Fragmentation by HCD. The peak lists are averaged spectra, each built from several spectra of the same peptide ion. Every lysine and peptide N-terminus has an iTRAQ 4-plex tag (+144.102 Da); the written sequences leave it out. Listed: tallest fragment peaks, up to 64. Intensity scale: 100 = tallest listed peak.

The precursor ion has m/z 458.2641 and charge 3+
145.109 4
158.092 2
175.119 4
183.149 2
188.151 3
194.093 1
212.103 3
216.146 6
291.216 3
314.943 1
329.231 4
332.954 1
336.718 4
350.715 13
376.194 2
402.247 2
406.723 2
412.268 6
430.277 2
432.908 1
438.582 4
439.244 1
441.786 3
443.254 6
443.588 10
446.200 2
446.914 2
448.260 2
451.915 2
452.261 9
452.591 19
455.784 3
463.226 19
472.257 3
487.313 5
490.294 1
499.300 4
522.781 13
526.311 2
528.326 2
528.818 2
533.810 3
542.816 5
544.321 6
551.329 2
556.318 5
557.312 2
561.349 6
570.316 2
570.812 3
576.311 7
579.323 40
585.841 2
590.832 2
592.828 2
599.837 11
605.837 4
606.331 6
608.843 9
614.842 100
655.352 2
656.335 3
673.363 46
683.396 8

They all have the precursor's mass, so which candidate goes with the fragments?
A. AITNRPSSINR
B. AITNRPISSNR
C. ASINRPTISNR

B = AITNRPISSNR. Series b and y, matched ions: 14 for A, 17 for B and 7 for C.

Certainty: 99%
Fragment ions:
145.109  intact tag
158.092  y1-NH3
175.119  y1
188.151  a1
216.146  b1
329.231  b2
350.715  b5^2
376.194  y3
406.723  y7-NH3^2
412.268  b3-H2O
430.277  b3
446.200  y4-NH3
452.261  precursor-H2O^3
452.591  precursor-NH3^3
455.784  b7^2
463.226  y4
472.257  y8^2
490.294  b8-H2O^2
499.300  b8^2
522.781  y9^2
526.311  b4-H2O
533.810  b9-H2O^2
542.816  b9^2
544.321  b4
570.316  y10-H2O^2
570.812  y10-NH3^2
576.311  y5
579.323  y10^2
590.832  b10-H2O^2
599.837  b10^2
655.352  y6-H2O
656.335  y6-NH3
673.363  y6
683.396  b5-NH3